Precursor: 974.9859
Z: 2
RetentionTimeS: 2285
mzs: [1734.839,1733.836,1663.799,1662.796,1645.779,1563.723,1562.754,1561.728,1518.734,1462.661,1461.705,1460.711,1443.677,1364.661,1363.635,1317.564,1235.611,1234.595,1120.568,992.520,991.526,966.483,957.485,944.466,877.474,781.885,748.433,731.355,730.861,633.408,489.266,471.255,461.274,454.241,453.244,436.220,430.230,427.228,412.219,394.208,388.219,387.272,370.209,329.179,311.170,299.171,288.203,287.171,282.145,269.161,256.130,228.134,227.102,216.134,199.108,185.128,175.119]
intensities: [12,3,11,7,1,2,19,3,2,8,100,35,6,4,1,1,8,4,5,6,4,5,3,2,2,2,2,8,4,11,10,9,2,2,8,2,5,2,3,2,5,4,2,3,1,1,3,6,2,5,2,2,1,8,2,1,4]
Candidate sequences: {"SKATTPENENEDFVVLR": "99%"}
Calculated monoisotopic mass: 1947.9538 Da; Matched intensity: 43%; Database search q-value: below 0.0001; Protein's organism: Sordaria macrospora; Order not fixed by the main ion series: S1-K2, F13-V14
What each peak is:
1460.711: y12
633.408: y5
1663.799: y14+i
489.266: b5
471.255: b5-H2O
216.134: b2
1662.796: y14
287.171: b3
1443.677: y12-NH3
269.161: b3-H2O
1120.568: y9
966.483: parent-NH3^2
388.219: b4
175.119: y1
991.526: y8
387.272: y3
730.861: y12^2
1234.595: y10
1561.728: y13
1733.836: y15
288.203: y2
370.209: b4-H2O
748.433: y6
461.274: a5
199.108: b2-NH3
877.474: y7
1363.635: y11
1645.779: y14-NH3

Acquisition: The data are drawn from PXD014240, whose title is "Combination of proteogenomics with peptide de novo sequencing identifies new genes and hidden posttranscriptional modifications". The sample originates from Sordaria macrospora. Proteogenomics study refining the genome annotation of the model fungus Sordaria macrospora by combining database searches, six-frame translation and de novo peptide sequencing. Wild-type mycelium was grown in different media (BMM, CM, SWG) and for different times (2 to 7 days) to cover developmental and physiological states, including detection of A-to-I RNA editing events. Recorded for this sample: strain: R19027 (wild type); genotype: wild type; genome: PRJNA391581; material: mycelium; time: 7 days; medium: BMM liquid medium; method: trypsin digestion, pH 8. enzyme=trypsin.